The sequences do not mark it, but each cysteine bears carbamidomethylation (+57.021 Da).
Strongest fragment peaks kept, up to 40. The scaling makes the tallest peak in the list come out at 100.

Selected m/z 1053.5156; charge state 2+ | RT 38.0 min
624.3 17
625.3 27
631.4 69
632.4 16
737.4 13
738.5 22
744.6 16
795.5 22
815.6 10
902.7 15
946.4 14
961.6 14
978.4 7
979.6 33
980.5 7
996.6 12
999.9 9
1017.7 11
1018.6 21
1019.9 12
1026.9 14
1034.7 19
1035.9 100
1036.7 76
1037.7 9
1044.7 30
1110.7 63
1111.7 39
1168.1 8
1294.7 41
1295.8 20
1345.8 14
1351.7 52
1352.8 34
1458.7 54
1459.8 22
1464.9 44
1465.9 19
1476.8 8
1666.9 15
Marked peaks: 631.4: y6, 1110.7: y11, 1458.7: b15-NH3, 1351.7: y14, 1464.9: y15, 1294.7: y13, 1111.7: y11 M+1, 1352.8: y14 M+1, 1044.7: prec-H2O^2+, 625.3: b6-NH3, 1459.8: b15-NH3 M+1, 738.5: b15^2+ or b7-NH3, 795.5: b8-NH3, 1295.8: y13 M+1, 1465.9: y15 M+1, 624.3: b6-H2O, 744.6: y7, 632.4: y6 M+1, 902.7: y18^2+, 1666.9: y17, 737.4: b7-H2O, 996.6: y10-NH3 or b10, 815.6: y8, 978.4: b10-H2O
Proposed sequence: QSSHSDLGPSPPTALPSSANR
Conf.: firm, 99%
Other candidates: nothing close
Modifications: none
Intensity explained: 65%
Cleavages seen: 9 of 20
Order taken from the database: Q1-S3, S5-D6, P9-S10, P11-T13, P16-R21

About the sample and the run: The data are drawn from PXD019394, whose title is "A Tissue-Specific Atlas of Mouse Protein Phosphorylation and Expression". Material from Mus musculus was analysed. Recorded for this sample: run type: fraction series; material: brain; extract: whole proteome, in-gel tryptic digest; fraction: 6. The peptides come from proteins digested with trypsin. The peptide ions were fragmented by CID; the mass spectrometer was LTQ Orbitrap. The fragment scans are low resolution (about ±0.5 m/z).